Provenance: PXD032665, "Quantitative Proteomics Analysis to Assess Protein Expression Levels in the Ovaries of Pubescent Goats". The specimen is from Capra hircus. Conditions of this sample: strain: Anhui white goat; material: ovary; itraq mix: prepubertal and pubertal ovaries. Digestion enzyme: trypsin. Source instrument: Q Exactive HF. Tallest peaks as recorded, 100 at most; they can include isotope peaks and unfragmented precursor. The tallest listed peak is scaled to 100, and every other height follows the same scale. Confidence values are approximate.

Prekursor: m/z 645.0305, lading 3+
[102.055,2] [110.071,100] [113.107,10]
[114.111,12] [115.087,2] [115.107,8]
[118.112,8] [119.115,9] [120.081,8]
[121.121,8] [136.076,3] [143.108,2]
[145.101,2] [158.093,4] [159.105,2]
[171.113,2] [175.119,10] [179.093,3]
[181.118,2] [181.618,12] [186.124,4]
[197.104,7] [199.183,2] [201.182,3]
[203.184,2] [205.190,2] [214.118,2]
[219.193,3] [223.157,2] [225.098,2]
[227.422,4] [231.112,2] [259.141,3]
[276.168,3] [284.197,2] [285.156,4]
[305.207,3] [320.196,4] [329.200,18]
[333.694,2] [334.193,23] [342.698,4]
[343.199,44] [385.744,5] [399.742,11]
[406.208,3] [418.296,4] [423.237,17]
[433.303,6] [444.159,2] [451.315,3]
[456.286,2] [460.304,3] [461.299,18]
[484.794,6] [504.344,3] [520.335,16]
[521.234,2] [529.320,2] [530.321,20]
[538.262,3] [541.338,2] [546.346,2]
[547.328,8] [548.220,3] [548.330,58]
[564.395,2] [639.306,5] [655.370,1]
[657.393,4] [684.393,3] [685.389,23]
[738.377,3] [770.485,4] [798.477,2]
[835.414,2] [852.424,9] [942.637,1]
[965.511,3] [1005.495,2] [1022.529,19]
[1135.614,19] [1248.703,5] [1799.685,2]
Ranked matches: no confident match